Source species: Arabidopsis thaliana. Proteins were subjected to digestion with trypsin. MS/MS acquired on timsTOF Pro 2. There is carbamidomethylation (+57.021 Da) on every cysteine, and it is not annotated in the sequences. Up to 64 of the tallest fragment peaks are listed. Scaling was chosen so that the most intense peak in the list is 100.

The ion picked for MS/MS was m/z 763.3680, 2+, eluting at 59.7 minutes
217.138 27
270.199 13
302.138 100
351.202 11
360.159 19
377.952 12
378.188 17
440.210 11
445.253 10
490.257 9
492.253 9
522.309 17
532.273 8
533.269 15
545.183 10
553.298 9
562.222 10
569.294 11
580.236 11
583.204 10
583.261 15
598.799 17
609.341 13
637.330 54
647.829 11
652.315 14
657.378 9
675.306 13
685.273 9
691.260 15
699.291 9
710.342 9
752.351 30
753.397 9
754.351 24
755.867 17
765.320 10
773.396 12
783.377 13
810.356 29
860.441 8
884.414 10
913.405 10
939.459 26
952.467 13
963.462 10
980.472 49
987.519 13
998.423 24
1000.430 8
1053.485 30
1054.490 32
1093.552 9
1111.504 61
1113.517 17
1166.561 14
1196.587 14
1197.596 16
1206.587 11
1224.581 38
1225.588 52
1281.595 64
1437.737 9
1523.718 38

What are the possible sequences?
LMDIDSEHLGIPDA
Conf.: almost certain, 99%

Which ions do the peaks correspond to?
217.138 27 a2
270.199 13 ?
302.138 100 y3
351.202 11 ?
360.159 19 b3
377.952 12 ?
378.188 17 ?
440.210 11 ?
445.253 10 ?
490.257 9 ?
492.253 9 ?
522.309 17 ?
532.273 8 ?
533.269 15 ?
545.183 10 ?
553.298 9 ?
562.222 10 ?
569.294 11 ?
580.236 11 ?
583.204 10 ?
583.261 15 ?
598.799 17 ?
609.341 13 ?
637.330 54 ?
647.829 11 ?
652.315 14 b12-18^2
657.378 9 ?
675.306 13 b6
685.273 9 ?
691.260 15 ?
699.291 9 ?
710.342 9 ?
752.351 30 ?
753.397 9 ?
754.351 24 p-18^2
755.867 17 ?
765.320 10 ?
773.396 12 ?
783.377 13 ?
810.356 29 ?
860.441 8 ?
884.414 10 ?
913.405 10 ?
939.459 26 ?
952.467 13 ?
963.462 10 ?
980.472 49 ?
987.519 13 ?
998.423 24 ?
1000.430 8 ?
1053.485 30 y10
1054.490 32 b9
1093.552 9 ?
1111.504 61 b10
1113.517 17 ?
1166.561 14 y11
1196.587 14 ?
1197.596 16 ?
1206.587 11 b11-18
1224.581 38 b11
1225.588 52 b11+i
1281.595 64 y12
1437.737 9 ?
1523.718 38 ?

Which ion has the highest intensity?
The peak at m/z 302.138 is the ion y3, which here means the last 3 residues (PDA), charge 1+.

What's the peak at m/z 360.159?
The ion at m/z 360.159 is b3, corresponding to the first 3 residues (LMD), charge 1+.